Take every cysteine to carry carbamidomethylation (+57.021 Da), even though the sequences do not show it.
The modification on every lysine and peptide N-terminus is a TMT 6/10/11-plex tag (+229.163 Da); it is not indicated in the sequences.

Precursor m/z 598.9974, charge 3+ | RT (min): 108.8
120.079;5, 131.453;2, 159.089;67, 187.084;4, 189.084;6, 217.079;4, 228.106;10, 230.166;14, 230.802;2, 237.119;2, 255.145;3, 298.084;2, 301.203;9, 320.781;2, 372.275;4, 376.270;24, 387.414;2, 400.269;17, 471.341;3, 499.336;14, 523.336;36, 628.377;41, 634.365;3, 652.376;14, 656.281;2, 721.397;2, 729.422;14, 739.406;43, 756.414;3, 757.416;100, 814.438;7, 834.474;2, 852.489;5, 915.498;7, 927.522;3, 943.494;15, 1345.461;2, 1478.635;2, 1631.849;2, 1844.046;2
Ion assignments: 376.270 is y1 | 523.336 is y2 | 652.376 is y3 | 739.406 is y4 | 852.489 is y5 | 301.203 is b1 | 400.269 is b2 | 499.336 is b3 | 628.377 is b4 | 757.416 is b5 | 943.494 is b6 | 634.365 is y3-H2O | 721.397 is y4-H2O | 834.474 is y5-H2O | 372.275 is a2 | 471.341 is a3 | 729.422 is a5 | 915.498 is a6 | 189.084 is internal SE-CO | 217.079 is internal SE | 120.079 is imm F | 159.089 is imm W | 230.166 is intact tag
Match: AVVEEWLSEFK, 99%
Formula: C79[13C]8H133N15[15N]2O23
Explained intensity: 89%
Bond coverage: 10 of 10
From protein: Hyccin 2 (Hycc2, Q8C729)
Location: 7-17
Order not shown by the fragments: none

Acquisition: In terms of species, the sample is from Mus musculus. Experimental condition: run type: fraction series; material: striatum; mixed conditions: vehicle + L-dopa and sitagliptin + L-dopa; fraction: fraction 09. Protease used: trypsin. Fragmentation was carried out by HCD, with Orbitrap Exploris 240 as the instrument.